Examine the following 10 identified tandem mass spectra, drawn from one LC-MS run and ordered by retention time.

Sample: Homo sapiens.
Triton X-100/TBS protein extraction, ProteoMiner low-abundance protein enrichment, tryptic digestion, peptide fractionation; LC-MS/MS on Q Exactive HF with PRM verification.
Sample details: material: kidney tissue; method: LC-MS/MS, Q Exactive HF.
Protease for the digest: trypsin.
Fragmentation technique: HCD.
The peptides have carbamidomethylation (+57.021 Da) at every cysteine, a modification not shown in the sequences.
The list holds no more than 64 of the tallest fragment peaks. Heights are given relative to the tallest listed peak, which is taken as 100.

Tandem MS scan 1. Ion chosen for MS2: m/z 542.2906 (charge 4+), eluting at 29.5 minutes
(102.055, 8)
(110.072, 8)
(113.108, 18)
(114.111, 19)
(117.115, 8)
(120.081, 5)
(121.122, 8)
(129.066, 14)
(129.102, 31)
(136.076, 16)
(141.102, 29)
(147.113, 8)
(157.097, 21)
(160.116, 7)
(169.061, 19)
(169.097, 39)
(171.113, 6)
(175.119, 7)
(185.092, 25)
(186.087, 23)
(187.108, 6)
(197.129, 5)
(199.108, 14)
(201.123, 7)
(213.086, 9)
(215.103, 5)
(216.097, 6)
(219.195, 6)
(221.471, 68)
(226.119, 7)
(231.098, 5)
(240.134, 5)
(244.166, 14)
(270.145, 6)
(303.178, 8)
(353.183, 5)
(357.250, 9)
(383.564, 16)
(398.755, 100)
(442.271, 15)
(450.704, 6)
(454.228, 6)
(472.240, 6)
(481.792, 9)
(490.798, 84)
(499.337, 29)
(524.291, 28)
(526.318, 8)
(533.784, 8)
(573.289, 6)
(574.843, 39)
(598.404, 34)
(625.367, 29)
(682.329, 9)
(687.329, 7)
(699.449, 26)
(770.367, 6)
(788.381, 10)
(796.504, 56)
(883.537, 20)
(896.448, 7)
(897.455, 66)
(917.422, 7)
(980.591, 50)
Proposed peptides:
#1 VDKETNTETPAPSPTVVRPK | near certain
Modified residues: none | Elemental formula: C93H156N26O33 | Protein: Protein KIBRA (WWC1, Q8IX03) | Residues: 887-906 | Observed mass: 2165.133 Da
Peak identities: 398.755 y7 2+; 490.798 y9 2+; 796.504 y7; 980.591 y9; 169.097 internal PA; 574.843 y11 2+; 598.404 y5; 129.102 y1-H2O; 141.102 internal PA-CO; 625.367 y12 2+; 499.337 y4; 699.449 y6; 185.092 internal PS; 157.097 internal PS-CO; 883.537 y8; 383.564 y11 3+; 442.271 y8 2+; 244.166 y2; 199.108 internal TP; 788.381 b7; 213.086 internal ET-H2O; 481.792 y9-H2O 2+; 526.318 y10 2+; 147.113 y1; 102.055 imm. E; 201.123 internal TV; 917.422 b8; 687.329 b6; 187.108 a2; 770.367 b7-H2O; 270.145 internal TPA; 573.289 b5; 454.228 b4-H2O; 171.113 internal TP-CO; 216.097 internal TN; 450.704 b8-NH3 2+; 472.240 b4; 353.183 internal PAPS; 231.098 internal ET; 215.103 b2

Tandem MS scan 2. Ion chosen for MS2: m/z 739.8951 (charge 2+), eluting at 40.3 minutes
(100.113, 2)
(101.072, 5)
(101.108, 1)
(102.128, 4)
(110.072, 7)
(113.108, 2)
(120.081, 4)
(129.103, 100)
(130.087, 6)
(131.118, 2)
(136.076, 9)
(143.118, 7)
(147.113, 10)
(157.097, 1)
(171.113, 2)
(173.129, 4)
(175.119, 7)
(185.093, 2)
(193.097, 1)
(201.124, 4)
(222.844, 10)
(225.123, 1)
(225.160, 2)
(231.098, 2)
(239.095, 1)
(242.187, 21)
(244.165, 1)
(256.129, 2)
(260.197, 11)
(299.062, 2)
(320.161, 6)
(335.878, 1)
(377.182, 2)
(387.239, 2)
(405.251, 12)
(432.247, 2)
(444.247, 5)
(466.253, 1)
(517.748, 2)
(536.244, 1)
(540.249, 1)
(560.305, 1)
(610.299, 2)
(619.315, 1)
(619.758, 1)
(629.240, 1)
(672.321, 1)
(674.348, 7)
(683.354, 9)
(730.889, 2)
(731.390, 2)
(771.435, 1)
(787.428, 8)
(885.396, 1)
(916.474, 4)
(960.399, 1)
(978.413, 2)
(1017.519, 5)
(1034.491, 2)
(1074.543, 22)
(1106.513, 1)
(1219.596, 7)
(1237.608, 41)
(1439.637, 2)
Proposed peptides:
#1 LKYGTELNQGDLK | near certain
Modified residues: none | Elemental formula: C65H107N17O22 | Protein: Striatin-3 (STRN3, Q13033) | Residues: 135-147 | Observed mass: 1477.776 Da
Peak identities: 129.103 y1-H2O; 1237.608 y11; 1074.543 y10; 242.187 b2; 405.251 b3; 260.197 y2; 147.113 y1; 683.354 y12 2+; 136.076 imm. Y; 787.428 y7; 674.348 y6; 1219.596 b11; 130.087 y1-NH3; 101.072 imm. Q; 1017.519 y9; 916.474 y8; 610.299 b11 2+; 731.390 precursor-NH3 2+; 730.889 precursor-H2O 2+; 387.239 b3-H2O; 225.160 b2-NH3; 432.247 y4; 231.098 internal TE; 101.108 imm. K; 560.305 y5

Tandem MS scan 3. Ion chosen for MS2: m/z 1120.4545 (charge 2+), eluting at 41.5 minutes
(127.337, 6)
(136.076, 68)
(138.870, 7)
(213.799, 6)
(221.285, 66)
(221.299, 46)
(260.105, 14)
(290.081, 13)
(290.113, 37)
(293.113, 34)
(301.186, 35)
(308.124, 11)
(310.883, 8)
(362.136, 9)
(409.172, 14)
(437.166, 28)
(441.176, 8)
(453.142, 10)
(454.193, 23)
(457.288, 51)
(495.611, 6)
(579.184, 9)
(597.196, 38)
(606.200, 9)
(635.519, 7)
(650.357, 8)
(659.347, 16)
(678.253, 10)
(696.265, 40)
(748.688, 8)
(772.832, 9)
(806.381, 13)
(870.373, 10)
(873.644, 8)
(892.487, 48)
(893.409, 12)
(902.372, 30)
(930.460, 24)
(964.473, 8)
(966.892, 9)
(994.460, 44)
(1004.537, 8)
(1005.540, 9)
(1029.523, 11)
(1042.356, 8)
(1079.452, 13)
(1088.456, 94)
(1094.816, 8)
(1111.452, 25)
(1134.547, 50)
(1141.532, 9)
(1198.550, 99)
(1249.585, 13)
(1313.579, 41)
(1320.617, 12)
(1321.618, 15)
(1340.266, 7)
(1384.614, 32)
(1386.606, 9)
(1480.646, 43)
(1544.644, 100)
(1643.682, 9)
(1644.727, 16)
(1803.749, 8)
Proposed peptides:
#1 GSYECVCADGFTSM[Oxidation]SDRPGK | near certain
Modified residues: oxidation on M14 | Elemental formula: C90H138N26O35S3 | Protein: Low-density lipoprotein receptor-related protein 2 (LRP2, P98164) | Residues: 4026-4045 | Observed mass: 2238.894 Da
Peak identities: 1544.644 y14; 1198.550 y11; 1088.456 precursor-CH4SO 2+; 136.076 imm. Y; 457.288 y4; 1134.547 y11-CH4SO; 994.460 y9; 1480.646 y14-CH4SO; 1313.579 y12; 696.265 b6; 597.196 b5; 290.113 b3-H2O; 301.186 y3; 293.113 internal YE; 1384.614 y13; 902.372 y16 2+; 437.166 b4; 1111.452 precursor-H2O 2+; 930.460 y9-CH4SO; 659.347 y6; 1321.618 y13-CH4SO 13C; 409.172 a4; 260.105 internal CV; 806.381 y7; 1249.585 y12-CH4SO; 290.081 internal EC; 1320.617 y13-CH4SO; 893.409 y8; 308.124 b3; 453.142 internal YEC; 678.253 b6-H2O; 870.373 y16-CH4SO 2+; 1141.532 y10; 579.184 b5-H2O; 966.892 y17 2+; 772.832 y14 2+; 1803.749 y16; 1042.356 b9

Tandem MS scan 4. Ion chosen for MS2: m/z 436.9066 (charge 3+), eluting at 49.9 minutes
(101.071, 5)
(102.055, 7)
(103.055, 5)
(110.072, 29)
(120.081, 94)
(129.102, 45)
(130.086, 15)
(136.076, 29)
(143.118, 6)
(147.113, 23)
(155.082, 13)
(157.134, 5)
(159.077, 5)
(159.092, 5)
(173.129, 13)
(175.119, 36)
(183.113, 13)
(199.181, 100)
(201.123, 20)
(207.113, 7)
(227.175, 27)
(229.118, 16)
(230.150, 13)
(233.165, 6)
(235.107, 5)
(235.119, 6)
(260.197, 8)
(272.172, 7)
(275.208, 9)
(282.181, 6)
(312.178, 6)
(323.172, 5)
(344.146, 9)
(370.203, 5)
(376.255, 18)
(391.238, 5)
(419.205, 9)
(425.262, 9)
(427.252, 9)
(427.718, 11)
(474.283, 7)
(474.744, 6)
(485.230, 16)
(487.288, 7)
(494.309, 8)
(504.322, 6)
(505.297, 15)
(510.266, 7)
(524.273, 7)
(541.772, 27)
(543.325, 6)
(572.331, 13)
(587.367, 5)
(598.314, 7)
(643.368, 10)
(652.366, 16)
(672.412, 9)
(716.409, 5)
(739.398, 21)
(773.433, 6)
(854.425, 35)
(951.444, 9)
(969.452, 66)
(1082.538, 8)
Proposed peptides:
#1 LLLDDSFETKK | near certain
Modified residues: none | Elemental formula: C59H97N13O20 | Protein: Phosphatidylinositol 4-phosphate 3-kinase C2 domain-containing subunit alpha (PIK3C2A, O00443) | Residues: 103-113 | Observed mass: 1307.698 Da
Peak identities: 199.181 a2; 120.081 imm. F; 969.452 y8; 129.102 y1-H2O; 854.425 y7; 227.175 b2; 541.772 y9 2+; 147.113 y1; 739.398 y6; 201.123 internal LD-CO; 376.255 y3; 229.118 internal LD; 652.366 y5; 485.230 y8 2+; 130.086 y1-NH3; 505.297 y4; 230.150 internal TK; 427.718 y7 2+; 275.208 y2; 419.205 y7-NH3 2+; 951.444 y8-H2O; 344.146 internal LDD; 1082.538 y9; 102.055 imm. E; 598.314 y10 2+; 207.113 internal SF-CO; 487.288 y4-H2O; 370.203 y6 2+; 235.107 internal SF

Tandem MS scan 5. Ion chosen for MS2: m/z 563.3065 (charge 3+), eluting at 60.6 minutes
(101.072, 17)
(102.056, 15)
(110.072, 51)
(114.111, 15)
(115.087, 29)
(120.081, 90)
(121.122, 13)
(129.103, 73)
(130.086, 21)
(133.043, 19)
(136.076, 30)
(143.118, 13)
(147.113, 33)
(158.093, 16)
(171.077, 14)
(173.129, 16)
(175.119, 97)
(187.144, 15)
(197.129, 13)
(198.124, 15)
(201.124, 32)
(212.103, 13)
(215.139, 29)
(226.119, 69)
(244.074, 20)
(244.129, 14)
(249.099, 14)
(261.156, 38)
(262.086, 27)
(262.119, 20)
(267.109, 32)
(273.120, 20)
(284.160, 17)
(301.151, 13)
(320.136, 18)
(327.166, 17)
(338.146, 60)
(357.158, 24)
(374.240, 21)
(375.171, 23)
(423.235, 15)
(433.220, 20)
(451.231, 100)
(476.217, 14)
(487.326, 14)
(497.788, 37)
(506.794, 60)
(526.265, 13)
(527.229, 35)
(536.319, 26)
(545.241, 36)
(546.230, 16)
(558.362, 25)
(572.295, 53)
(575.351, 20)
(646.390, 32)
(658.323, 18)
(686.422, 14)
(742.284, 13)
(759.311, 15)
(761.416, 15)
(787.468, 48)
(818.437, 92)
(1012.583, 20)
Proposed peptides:
#1 CTLTSIPQTQALLNK | near certain
Modified residues: only the fixed ones | Elemental formula: C72H126N20O24S | Protein: Protein transport protein Sec24A (SEC24A, O95486) | Residues: 388-402 | Observed mass: 1686.898 Da
Peak identities: 129.103 y1-H2O; 506.794 y9 2+; 787.468 y7; 261.156 y2; 497.788 y9-H2O 2+; 545.241 b5-H2O; 147.113 y1; 262.086 b2; 558.362 y5; 357.158 b3-H2O; 375.171 b3; 374.240 y3; 130.086 y1-NH3; 1012.583 y9; 244.074 b2-H2O; 133.043 a1; 658.323 b6-H2O; 327.166 internal PQT; 101.072 imm. Q; 487.326 y4; 686.422 y6; 476.217 b4; 244.129 y2-NH3; 526.265 internal PQTQA; 301.151 internal TQA

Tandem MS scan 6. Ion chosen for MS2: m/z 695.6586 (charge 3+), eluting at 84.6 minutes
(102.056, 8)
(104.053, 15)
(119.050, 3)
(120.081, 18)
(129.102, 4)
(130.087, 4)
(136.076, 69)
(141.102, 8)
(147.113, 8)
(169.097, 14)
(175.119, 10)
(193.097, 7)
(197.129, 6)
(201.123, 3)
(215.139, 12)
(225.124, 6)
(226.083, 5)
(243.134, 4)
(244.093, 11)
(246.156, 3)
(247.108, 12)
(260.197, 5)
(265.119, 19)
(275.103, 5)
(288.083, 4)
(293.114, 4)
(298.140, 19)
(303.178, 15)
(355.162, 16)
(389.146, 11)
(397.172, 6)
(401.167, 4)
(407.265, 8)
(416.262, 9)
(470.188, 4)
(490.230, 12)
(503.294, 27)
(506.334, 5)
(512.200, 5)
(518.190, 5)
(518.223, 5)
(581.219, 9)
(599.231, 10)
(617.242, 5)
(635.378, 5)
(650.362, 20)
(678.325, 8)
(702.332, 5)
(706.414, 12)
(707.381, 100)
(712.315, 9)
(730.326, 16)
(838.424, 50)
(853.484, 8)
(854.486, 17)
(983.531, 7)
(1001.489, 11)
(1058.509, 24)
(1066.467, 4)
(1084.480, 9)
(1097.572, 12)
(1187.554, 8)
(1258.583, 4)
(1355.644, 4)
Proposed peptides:
#1 ELGDDSLPAEGYMGFSLGAR | near certain
Modified residues: none | Elemental formula: C90H137N23O32S | Protein: Ankyrin-3 (ANK3, Q12955) | Residues: 891-910 | Observed mass: 2083.954 Da
Peak identities: 707.381 y7; 136.076 imm. Y; 838.424 y8; 503.294 y5; 1058.509 y10; 650.362 y6; 298.140 internal PAE; 120.081 imm. F; 355.162 internal PAEG; 730.326 b7; 303.178 y3; 104.053 imm. M; 169.097 internal PA; 215.139 a2; 1001.489 y9; 175.119 y1; 599.231 b6-H2O; 416.262 y4; 1084.480 b11; 712.315 b7-H2O; 678.325 y13 2+; 141.102 internal PA-CO; 102.056 a1; 1187.554 y11; 225.124 b2-H2O; 397.172 b4-H2O; 512.200 b5-H2O; 617.242 b6; 702.332 a7; 518.223 internal PAEGY; 401.167 internal LGDD; 1355.644 y13; 243.134 b2; 1258.583 y12; 1066.467 b11-H2O; 288.083 internal GDD; 246.156 y2; 201.123 internal SL

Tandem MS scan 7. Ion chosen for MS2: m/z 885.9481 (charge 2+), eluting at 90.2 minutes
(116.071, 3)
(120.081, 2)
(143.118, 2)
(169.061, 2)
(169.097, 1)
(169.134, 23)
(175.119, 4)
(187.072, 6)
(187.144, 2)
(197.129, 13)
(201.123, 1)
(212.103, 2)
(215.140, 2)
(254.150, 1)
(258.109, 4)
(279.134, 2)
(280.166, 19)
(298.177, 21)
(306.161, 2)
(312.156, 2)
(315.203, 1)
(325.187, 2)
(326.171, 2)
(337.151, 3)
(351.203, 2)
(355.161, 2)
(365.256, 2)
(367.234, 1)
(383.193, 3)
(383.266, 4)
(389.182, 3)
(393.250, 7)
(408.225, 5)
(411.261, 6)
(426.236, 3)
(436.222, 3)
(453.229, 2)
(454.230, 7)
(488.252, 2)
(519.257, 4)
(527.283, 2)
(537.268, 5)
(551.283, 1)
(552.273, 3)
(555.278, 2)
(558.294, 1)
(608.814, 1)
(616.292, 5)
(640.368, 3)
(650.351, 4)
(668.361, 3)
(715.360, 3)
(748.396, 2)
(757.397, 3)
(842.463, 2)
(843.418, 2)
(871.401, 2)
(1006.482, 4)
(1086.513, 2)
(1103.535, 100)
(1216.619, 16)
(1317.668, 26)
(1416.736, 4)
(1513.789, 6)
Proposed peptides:
#1 EGAPVTLPYQVYFMR | near certain
Modified residues: none | Elemental formula: C83H123N19O22S | Protein: Unconventional myosin-VIIb (MYO7B, Q6PIF6) | Residues: 1878-1892 | Observed mass: 1769.882 Da
Peak identities: 1103.535 y8; 1317.668 y10; 169.134 internal PV-CO; 298.177 internal PVT; 280.166 internal PVT-H2O; 1216.619 y9; 197.129 internal PV; 454.230 b5; 411.261 internal PVTL; 1513.789 y12; 187.072 b2; 616.292 y4; 537.268 b6-H2O; 1416.736 y11; 258.109 b3; 1006.482 y7; 175.119 y1; 650.351 b7-H2O; 426.236 a5; 668.361 b7; 757.397 y12 2+; 337.151 b4-H2O; 436.222 b5-H2O; 715.360 y5; 552.273 y8 2+; 640.368 a7; 389.182 internal PYQ; 555.278 b6; 1086.513 y8-NH3; 215.140 internal TL; 453.229 y3; 488.252 internal PYQV; 843.418 y6; 355.161 b4; 325.187 internal GAPV; 169.061 b2-H2O; 748.396 y12-H2O 2+; 306.161 y2; 120.081 imm. F; 527.283 a6; 187.144 internal TL-CO; 608.814 y9 2+; 169.097 internal AP; 201.123 internal VT

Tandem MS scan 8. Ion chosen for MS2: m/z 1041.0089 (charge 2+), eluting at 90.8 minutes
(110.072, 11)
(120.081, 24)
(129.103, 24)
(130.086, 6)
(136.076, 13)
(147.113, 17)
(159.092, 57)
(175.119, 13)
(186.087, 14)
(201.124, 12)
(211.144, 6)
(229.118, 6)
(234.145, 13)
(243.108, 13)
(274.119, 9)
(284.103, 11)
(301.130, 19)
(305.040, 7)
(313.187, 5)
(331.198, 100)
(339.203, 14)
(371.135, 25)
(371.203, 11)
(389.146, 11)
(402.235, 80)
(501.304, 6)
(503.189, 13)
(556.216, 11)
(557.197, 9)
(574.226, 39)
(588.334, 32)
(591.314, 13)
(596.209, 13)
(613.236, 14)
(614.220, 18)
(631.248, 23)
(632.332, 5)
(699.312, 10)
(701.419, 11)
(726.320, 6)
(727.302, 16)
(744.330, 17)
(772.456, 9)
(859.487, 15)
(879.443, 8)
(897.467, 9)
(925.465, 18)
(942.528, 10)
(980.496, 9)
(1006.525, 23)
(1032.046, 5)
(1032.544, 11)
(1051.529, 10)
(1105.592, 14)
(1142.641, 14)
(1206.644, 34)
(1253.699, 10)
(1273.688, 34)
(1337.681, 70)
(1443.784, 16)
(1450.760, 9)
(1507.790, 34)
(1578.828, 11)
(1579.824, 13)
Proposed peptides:
#1 DSWNAGIMTVM[Oxidation]SALSVAPSK | near certain
Modified residues: oxidation on M11 | Elemental formula: C89H145N23O30S2 | Protein: MICOS complex subunit MIC13 (MICOS13, Q5XKP0) | Residues: 82-101 | Observed mass: 2080.003 Da
Peak identities: 331.198 y3; 402.235 y4; 1337.681 y13; 159.092 imm. W; 574.226 b5; 1206.644 y12; 1273.688 y13-CH4SO; 1507.790 y15; 588.334 y6; 371.135 b3-H2O; 129.103 y1-H2O; 1006.525 y10; 631.248 b6; 301.130 internal WN; 614.220 b6-NH3; 147.113 y1; 744.330 b7; 727.302 b7-NH3; 1443.784 y15-CH4SO; 859.487 y9; 186.087 internal NA; 1142.641 y12-CH4SO; 1105.592 y11; 613.236 b6-H2O; 1579.824 y16 13C; 234.145 y2; 243.108 internal NAG; 503.189 b4; 201.124 internal TV; 701.419 y7; 1578.828 y16; 556.216 b5-H2O; 389.146 b3; 942.528 y10-CH4SO; 557.197 b5-NH3; 1450.760 y14; 274.119 internal SW; 772.456 y8; 130.086 y1-NH3; 726.320 b7-H2O; 501.304 y5; 313.187 y3-H2O

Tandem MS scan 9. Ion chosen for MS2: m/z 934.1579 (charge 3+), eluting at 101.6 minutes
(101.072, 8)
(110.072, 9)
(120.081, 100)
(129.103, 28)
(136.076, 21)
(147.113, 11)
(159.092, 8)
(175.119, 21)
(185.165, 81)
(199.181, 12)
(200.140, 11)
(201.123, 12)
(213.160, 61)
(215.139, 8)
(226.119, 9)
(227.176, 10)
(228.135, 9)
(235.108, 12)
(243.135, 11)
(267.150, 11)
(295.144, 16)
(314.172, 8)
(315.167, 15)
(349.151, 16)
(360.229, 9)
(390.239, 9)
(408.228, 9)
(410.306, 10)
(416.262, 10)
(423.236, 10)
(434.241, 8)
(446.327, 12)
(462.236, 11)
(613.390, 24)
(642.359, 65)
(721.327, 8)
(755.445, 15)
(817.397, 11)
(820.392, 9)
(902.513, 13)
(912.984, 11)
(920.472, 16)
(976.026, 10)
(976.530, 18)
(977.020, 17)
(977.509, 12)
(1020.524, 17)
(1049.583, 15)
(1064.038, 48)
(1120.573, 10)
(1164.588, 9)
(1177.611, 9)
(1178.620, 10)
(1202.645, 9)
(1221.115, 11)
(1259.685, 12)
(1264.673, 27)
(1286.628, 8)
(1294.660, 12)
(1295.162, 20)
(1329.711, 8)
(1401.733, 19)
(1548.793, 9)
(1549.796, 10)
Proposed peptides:
#1 VIFSNISSIYQFHSQFFLPELQR | near certain
Modified residues: none | Elemental formula: C133H194N32O35 | Protein: FYVE, RhoGEF and PH domain-containing protein 2 (FGD2, Q7Z6J4) | Residues: 149-171 | Observed mass: 2799.452 Da
Peak identities: 120.081 imm. F; 185.165 a2; 642.359 y5; 213.160 b2; 1064.038 y17 2+; 1264.673 y10; 136.076 imm. Y; 175.119 y1; 1295.162 y21 2+ 13C; 1401.733 y11; 1020.524 y16 2+; 920.472 y14 2+; 349.151 internal FSN; 295.144 internal FF; 755.445 y6; 315.167 internal SNI; 1049.583 y8; 902.513 y7; 235.108 internal FS; 201.123 internal IS; 1294.660 y21 2+; 267.150 internal FF-CO; 200.140 internal NI-CO; 243.135 internal EL; 1221.115 y20 2+; 462.236 internal IFSN; 1120.573 y18 2+; 416.262 y3; 1549.796 y12 13C; 228.135 internal NI; 360.229 b3; 1177.611 y19 2+; 110.072 imm. H; 408.228 internal FFL; 1548.793 y12; 101.072 imm. Q; 215.139 internal EL-CO

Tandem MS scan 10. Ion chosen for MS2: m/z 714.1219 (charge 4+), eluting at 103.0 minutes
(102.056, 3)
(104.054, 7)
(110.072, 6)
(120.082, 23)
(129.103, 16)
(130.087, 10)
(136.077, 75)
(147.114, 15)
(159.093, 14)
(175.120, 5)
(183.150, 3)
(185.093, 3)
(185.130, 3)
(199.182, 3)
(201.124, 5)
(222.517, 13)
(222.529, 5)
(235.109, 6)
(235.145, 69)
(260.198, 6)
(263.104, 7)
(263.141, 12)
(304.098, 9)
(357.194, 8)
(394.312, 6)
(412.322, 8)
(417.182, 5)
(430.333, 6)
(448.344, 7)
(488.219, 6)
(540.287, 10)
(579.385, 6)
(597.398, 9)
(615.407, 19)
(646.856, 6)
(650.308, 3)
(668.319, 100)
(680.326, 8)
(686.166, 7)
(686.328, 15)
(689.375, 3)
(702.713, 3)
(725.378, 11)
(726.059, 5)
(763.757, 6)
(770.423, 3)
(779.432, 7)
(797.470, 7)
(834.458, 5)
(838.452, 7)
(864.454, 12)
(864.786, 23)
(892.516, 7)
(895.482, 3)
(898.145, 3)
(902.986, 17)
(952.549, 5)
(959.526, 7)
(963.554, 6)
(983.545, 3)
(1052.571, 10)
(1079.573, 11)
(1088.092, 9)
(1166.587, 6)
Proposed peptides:
#1 YVGDMLAWLHQATASEKEHLEALLK | very likely
Modified residues: none | Elemental formula: C129H201N33O38S | Protein: Conserved oligomeric Golgi complex subunit 6 (COG6, Q9Y2V7) | Residues: 307-331 | Observed mass: 2852.458 Da
Peak identities: 136.077 imm. Y; 235.145 a2; 864.786 y23 3+ 13C; 902.986 y16 2+; 129.103 y1-H2O; 147.114 y1; 159.093 imm. W; 263.141 b2; 864.454 y23 3+; 1079.573 y19-NH3 2+; 1052.571 y18 2+; 130.087 y1-NH3; 304.098 internal GDM; 1088.092 y19 2+; 104.054 imm. M; 959.526 y17 2+; 110.072 imm. H; 260.198 y2; 952.549 y8; 834.458 y15 2+; 417.182 b4-H2O; 770.423 y14 2+; 102.056 imm. E; 185.130 internal LA